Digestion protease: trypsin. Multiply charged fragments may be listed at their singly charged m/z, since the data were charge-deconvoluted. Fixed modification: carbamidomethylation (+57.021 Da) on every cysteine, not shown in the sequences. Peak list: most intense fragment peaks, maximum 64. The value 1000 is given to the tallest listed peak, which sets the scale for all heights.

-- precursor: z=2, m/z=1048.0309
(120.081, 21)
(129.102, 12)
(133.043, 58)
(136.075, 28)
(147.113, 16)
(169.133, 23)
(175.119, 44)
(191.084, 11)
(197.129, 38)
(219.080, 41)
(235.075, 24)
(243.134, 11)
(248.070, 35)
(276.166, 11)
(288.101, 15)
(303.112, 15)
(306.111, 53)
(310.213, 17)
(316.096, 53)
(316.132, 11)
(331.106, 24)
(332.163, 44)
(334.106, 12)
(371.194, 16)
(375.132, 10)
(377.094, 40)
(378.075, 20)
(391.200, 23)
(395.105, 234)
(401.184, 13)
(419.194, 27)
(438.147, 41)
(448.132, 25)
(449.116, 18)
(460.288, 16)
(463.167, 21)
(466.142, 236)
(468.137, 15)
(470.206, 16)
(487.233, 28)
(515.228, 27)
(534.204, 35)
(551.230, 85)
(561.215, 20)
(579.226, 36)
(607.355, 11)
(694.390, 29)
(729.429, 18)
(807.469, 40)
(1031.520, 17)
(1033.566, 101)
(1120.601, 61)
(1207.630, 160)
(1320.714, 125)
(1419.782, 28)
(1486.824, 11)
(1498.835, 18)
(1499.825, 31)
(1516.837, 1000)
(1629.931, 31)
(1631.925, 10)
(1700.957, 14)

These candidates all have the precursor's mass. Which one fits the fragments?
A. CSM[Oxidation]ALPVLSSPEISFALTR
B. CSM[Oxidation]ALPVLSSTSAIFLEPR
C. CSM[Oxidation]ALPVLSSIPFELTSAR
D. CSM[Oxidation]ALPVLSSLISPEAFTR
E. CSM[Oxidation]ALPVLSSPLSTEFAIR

The answer is A.

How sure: high, 99%
Marked peaks: 175.119 = y1 | 276.166 = y2 | 460.288 = y4 | 607.355 = y5 | 694.390 = y6 | 807.469 = y7 | 1033.566 = y9 | 1120.601 = y10 | 1207.630 = y11 | 1320.714 = y12 | 1419.782 = y13 | 1516.837 = y14 | 1629.931 = y15 | 1700.957 = y16 | 248.070 = b2 | 395.105 = b3 | 466.142 = b4 | 579.226 = b5 | 1498.835 = y14-H2O | 331.106 = b3-CH4SO | 377.094 = b3-H2O | 448.132 = b4-H2O | 515.228 = b5-CH4SO | 561.215 = b5-H2O | 133.043 = a1 | 438.147 = a4 | 551.230 = a5 | 169.133 = internal PV-CO | 191.084 = internal M[Oxidation]A-CO | 197.129 = internal PV | 219.080 = internal M[Oxidation]A | 235.075 = internal SM[Oxidation] | 243.134 = internal EI | 288.101 = internal SM[Oxidation]A-H2O | 306.111 = internal SM[Oxidation]A | 310.213 = internal LPV | 332.163 = internal M[Oxidation]AL | 419.194 = internal SM[Oxidation]AL | 120.081 = imm. F | 1499.825 = y14-H2O iso1